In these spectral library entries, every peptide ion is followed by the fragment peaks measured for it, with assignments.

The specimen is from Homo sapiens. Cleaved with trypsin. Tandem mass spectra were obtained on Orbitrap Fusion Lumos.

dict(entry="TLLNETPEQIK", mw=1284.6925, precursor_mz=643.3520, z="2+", mz=np.array([120.081,129.093,129.102,130.086,136.075,143.118,147.112,159.091,160.773,171.077,175.118,187.144,200.102,211.106,215.138,228.134,235.144,244.091,248.159,260.196,262.085,328.222,345.138,355.160,371.230,384.261,441.202,536.824,562.318,600.376,614.351,661.392,715.400,774.470,774.611,796.494,799.415,802.726,826.430,826.697,827.407,844.443,873.545,924.560,941.449,958.480,1001.607,1023.614,1026.811,1054.536,1055.482,1071.562,1072.606]), int=np.array([4,3,22,4,13,4,10,4,3,4,11,100,5,4,50,8,5,7,4,6,20,6,6,13,5,4,5,7,9,9,38,9,19,22,6,6,5,5,5,4,5,15,13,29,9,30,8,5,4,5,5,26,26]), assignment=["","","y1-H2O","y1-NH3","","","y1","","","","","a2","","","b2","internal LN","","internal NE","","y2","","b3","internal NET","internal PEQ","y3-NH3","","","","","","y5","","y6","","","","","","y7-H2O","","y7-NH3","y7","","","y8-NH3","y8","","","","y9-NH3","","y9",""])
Chance of being right: 0.99

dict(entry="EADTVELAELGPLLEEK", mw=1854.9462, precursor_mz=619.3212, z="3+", mz=np.array([155.081,173.092,177.112,187.131,201.086,201.123,201.381,215.140,221.129,236.933,364.714,387.187,405.196,470.232,470.753,480.207,518.281,627.258,633.359,728.418,758.339,785.439,811.383,827.442,827.919,829.395,898.524,1098.620]), int=np.array([14,23,14,13,38,12,12,14,27,12,23,18,16,14,24,22,19,17,19,58,20,100,16,33,15,16,35,21]), assignment=["internal GP","a2","","","b2","internal TV","","","","","y6²⁺","y3-H2O","y3","","","","y4","b6-H2O","","y6","","y7","b8-H2O","","","b8","y8","y10"])
Chance of being right: 0.99